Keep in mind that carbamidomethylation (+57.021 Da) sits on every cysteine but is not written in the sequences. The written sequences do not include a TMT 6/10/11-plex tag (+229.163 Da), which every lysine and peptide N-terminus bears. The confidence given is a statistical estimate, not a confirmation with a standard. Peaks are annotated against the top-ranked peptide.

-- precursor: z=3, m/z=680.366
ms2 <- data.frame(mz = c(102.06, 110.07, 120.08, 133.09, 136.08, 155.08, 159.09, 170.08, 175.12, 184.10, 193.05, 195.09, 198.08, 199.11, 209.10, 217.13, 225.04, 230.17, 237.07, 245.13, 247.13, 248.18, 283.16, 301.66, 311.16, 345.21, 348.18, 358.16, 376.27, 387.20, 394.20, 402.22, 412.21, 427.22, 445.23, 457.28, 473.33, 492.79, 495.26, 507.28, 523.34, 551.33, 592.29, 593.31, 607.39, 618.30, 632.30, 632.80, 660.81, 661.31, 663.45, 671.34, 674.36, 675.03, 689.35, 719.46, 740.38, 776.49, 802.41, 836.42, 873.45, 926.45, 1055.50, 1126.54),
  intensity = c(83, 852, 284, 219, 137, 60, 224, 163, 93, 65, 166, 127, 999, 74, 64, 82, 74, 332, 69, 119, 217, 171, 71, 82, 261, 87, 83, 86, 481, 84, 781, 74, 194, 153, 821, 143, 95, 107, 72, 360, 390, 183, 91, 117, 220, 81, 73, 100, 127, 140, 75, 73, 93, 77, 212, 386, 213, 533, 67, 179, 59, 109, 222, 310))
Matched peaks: 376.27 y1+ | 523.34 y2+ | 719.46 y4+ | 776.49 y5+ | 457.28 y6++ | 492.79 y7++ | 593.31 b3+ | 740.38 b4+ | 926.45 b5+ | 1055.50 b6+ | 1126.54 b7+ | 632.30 b8++ | 660.81 b9++ | 674.36 precursor-H2O+++ | 102.06 Imm-E | 110.07 Imm-H | 120.08 Imm-F | 136.08 Imm-Y | 159.09 Imm-W | 230.17 tag ion | 632.80 b8++ iso1 | 661.31 b9++ iso1
Peptide call: YAEFWEAHGPVFK, probability 99%
Elemental formula: C94[13C]8H141N19[15N]2O23
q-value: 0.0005
Source protein: Chaperone protein HtpG (htpG, A0ABX6NKX9)
Order not shown by the fragments: Y1-E3, P10-V11

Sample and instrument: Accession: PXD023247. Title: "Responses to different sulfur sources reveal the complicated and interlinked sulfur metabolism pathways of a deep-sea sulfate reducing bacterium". Sample species: Oceanidesulfovibrio marinus. Sample conditions: run type: fraction series; strain: CS1; material: cells. The protein sample was treated with trypsin for digestion. Tandem mass spectra were obtained on Q Exactive Plus by means of HCD fragmentation.